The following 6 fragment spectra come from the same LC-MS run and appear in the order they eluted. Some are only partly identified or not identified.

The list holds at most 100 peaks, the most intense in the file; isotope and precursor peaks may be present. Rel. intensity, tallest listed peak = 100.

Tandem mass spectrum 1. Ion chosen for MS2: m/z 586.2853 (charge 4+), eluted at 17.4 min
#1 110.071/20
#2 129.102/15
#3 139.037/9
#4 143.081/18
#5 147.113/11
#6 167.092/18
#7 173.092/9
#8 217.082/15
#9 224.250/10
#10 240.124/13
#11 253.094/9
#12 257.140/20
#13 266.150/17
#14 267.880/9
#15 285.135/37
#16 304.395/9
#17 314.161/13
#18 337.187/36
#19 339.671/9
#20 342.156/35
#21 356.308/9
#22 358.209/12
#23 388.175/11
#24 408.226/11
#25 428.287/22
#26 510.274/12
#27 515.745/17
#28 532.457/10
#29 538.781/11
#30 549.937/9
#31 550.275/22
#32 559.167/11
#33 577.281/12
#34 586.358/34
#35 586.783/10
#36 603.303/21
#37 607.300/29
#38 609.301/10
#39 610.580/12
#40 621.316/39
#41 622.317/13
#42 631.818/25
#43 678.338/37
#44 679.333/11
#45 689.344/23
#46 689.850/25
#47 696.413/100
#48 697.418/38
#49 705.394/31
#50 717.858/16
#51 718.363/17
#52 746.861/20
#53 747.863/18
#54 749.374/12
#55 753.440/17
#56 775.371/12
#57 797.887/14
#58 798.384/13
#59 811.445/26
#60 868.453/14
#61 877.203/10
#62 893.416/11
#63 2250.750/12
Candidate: H[Carbamidomethyl]FPPAAATDTAADAHDPARPGAK (about even); alternatively [Carbamidomethyl]-HFPPAAATDTAADAHDPARPGAK (less likely)
Fragment matches (top candidate): 696.413: y7; 697.418: y7 isotope; 678.338: b6; 337.187: int PPAA; 342.156: b2; 607.300: b5; 811.445: y8; 689.850: y14++ isotope; 689.344: y14++; 603.303: y12++; 110.071: imm. H; 746.861: y15++; 167.092: a1; 266.150: int PPA; 129.102: y1-H2O; 314.161: a2; 510.274: y10++; 749.374: b7; 408.226: int PPAAA; 147.113: y1; 339.671: b6++

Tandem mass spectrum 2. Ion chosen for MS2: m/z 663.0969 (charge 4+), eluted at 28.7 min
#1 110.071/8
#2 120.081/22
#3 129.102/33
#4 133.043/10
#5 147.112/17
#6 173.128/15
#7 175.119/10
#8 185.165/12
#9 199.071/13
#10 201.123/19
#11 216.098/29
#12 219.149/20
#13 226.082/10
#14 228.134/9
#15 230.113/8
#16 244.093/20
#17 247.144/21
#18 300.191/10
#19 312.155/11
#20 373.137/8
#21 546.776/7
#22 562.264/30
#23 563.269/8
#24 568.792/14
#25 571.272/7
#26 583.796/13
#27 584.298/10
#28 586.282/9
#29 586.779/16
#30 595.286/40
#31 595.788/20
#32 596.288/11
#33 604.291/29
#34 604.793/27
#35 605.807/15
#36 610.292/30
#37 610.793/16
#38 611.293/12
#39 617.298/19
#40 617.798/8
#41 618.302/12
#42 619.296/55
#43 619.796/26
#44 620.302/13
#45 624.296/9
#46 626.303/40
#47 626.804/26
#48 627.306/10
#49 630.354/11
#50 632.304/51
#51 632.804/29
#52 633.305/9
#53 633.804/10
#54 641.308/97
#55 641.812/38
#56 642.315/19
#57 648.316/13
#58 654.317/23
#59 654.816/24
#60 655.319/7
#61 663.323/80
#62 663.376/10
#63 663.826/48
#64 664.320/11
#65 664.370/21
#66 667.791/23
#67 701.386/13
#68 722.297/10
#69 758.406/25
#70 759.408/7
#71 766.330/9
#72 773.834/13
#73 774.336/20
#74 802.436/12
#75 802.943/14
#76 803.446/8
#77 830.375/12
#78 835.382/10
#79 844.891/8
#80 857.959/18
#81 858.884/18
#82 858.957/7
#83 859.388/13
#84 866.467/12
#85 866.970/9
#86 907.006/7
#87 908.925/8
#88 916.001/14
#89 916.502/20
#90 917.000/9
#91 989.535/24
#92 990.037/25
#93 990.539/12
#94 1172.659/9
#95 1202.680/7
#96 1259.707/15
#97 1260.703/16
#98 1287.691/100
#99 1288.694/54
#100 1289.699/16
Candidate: NEESLVFVQTDKPIYKPE[Carbamidomethyl]QTVK (less likely); alternatively NEESLVFVQTDKPIYK[Carbamidomethyl]PEQTVK (less likely)
Fragment matches (top candidate): 129.102: y1-H2O; 216.098: a2; 990.037: y16++ isotope; 758.406: y6; 989.535: y16++; 654.317: b6-H2O; 120.081: imm. F; 244.093: b2; 916.502: y15++ isotope; 857.959: y14-NH3++; 147.112: y1; 1260.703: y10 isotope; 1259.707: y10; 802.943: y13++ isotope; 916.001: y15++; 990.539: y16++ 2nd isotope; 802.436: y13++; 866.467: y14++; 630.354: y10++; 226.082: b2-H2O; 866.970: y14++ isotope; 917.000: y15++ 2nd isotope; 373.137: b3; 803.446: y13++ 2nd isotope; 655.319: b6-H2O isotope; 759.408: y6 isotope; 907.006: y15-H2O++

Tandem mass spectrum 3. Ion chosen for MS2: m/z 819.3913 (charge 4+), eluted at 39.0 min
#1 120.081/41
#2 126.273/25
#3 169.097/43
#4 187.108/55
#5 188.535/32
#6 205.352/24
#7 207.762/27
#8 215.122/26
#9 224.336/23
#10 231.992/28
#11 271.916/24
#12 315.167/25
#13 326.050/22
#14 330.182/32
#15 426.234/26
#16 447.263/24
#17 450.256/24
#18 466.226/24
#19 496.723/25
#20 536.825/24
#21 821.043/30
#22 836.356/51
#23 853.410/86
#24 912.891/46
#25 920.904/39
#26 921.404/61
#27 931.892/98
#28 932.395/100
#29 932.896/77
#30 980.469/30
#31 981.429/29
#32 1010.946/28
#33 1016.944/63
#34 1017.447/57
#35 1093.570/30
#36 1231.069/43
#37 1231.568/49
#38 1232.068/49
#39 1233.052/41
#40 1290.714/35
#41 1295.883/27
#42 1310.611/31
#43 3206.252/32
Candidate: VSVQLEASPAFLAVPEKEQETYC[Carbamidomethyl]IC[Carbamidomethyl]GNGR with a sodium ion in place of a proton (+21.982 Da); the site is not settled (about even)
Fragment matches: 932.395: y15++ isotope; 931.892: y15++; 932.896: y15++ 2nd isotope; 1016.944: y17++; 1017.447: y17++ isotope; 187.108: b2; 836.356: y7; 1231.568: y21++ isotope; 1232.068: y21++ 2nd isotope; 1231.069: y21++; 169.097: b2-H2O; 120.081: imm. F; 821.043: y21+++; 981.429: y16++; 315.167: int SVQ

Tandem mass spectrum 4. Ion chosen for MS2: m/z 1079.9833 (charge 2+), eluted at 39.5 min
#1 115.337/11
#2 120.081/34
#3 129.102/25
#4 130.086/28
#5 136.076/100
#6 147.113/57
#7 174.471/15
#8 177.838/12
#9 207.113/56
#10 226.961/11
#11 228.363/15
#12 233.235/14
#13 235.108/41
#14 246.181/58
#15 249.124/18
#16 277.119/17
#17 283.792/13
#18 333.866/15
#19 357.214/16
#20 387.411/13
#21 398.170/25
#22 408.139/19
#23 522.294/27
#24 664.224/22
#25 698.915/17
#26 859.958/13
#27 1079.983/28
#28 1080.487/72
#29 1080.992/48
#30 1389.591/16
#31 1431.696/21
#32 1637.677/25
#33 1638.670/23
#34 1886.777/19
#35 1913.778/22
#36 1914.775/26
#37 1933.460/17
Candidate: AYYEDSPQQVFSAEFEVK and a sodium ion in place of a proton (+21.982 Da), position not fixed by the fragments (about even)
Fragment matches: 136.076: imm. Y; 246.181: y2; 147.113: y1; 207.113: a2; 235.108: b2; 120.081: imm. F; 1079.983: precursor++; 130.086: y1-NH3; 522.294: y4; 1914.775: b16 isotope; 129.102: y1-H2O; 1637.677: b14; 398.170: b3; 1638.670: b14 isotope; 664.224: b5; 1913.778: b16; 249.124: int EF-CO; 277.119: int EF; 357.214: y3-H2O

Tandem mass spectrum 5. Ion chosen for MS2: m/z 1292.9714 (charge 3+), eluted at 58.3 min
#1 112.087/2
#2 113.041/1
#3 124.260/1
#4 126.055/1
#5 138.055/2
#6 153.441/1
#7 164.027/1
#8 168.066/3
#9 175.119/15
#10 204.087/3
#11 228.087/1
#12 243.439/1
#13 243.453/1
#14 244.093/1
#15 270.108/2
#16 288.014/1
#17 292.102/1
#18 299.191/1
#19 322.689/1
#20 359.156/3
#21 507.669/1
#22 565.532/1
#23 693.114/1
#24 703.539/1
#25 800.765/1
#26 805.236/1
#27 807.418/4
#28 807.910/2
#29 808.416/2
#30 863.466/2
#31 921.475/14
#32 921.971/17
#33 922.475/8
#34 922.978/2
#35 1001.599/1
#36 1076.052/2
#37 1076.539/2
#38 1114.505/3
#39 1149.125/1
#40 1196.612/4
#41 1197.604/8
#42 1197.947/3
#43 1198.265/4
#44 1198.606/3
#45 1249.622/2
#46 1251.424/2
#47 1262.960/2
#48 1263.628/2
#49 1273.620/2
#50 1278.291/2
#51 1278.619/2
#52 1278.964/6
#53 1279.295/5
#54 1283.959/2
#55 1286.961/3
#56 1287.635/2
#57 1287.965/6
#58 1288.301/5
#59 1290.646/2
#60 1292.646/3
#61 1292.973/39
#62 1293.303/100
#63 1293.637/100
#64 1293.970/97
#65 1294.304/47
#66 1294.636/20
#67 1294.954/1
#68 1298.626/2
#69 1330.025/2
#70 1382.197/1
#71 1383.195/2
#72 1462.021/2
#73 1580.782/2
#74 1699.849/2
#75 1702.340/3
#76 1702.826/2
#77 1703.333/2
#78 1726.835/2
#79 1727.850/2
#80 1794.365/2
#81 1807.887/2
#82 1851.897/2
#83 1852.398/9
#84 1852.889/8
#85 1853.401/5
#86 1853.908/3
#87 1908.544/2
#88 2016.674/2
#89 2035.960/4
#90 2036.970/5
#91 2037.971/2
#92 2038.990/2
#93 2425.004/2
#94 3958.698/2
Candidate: GTEAVGSTFLEAIPMSLPPDVEFNRPFLC[Carbamidomethyl]ILYDR plus a sodium ion in place of a proton (+21.982 Da), site not determined (about even)
Fragment matches: 1293.303: precursor+++ isotope; 1293.637: precursor+++ 2nd isotope; 1293.970: precursor+++ 3rd isotope; 1292.973: precursor+++; 921.971: y14++ isotope; 175.119: y1; 921.475: y14++; 1852.398: b33++ isotope; 922.475: y14++ 2nd isotope; 1852.889: b33++ 2nd isotope; 2036.970: b20 isotope; 1853.401: b33++ 3rd isotope; 2035.960: b20; 1196.612: y9; 807.418: y12++; 1286.961: precursor-H2O+++; 1114.505: b11; 359.156: b4; 922.978: y14++ 3rd isotope; 2037.971: b20 2nd isotope; 2038.990: b20 3rd isotope; 1851.897: b33++; 1727.850: b17 isotope; 1298.626: b13; 112.087: imm. R-NH3; 1076.052: y17++; 270.108: b3-H2O; 1726.835: b17; 1794.365: b32++; 1382.197: y23++

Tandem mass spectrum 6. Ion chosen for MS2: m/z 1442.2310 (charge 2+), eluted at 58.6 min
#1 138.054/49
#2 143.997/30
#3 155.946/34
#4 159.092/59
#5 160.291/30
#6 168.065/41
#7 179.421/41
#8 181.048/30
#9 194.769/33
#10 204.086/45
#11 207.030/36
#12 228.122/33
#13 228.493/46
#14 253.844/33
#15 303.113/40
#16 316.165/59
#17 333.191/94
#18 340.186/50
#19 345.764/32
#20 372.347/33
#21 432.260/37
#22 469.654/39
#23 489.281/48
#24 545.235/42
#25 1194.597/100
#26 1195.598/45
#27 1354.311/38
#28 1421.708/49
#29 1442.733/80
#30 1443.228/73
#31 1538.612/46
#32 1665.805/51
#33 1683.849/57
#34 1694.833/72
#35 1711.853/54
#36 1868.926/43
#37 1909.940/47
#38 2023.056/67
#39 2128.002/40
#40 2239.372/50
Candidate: SSQNQFGILTLSWNIPELVNMGVWK + a sodium ion in place of a proton (+21.982 Da) (site open) (about even)
Fragment matches: 1194.597: y10; 333.191: y2; 1694.833: y14; 316.165: y2-NH3; 159.092: imm. W; 1421.708: y12; 489.281: y4; 1195.598: y10 isotope; 545.235: b5; 303.113: int NMG; 432.260: y3

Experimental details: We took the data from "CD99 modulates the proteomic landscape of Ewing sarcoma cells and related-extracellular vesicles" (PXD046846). Taxonomy: Homo sapiens. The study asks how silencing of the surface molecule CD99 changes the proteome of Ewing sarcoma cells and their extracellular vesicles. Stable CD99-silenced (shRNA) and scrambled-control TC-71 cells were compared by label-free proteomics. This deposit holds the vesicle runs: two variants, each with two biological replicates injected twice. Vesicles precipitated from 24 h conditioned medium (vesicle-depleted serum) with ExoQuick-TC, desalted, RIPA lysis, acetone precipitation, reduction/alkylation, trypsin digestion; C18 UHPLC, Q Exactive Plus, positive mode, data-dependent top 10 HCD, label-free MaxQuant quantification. Digestion enzyme: trypsin.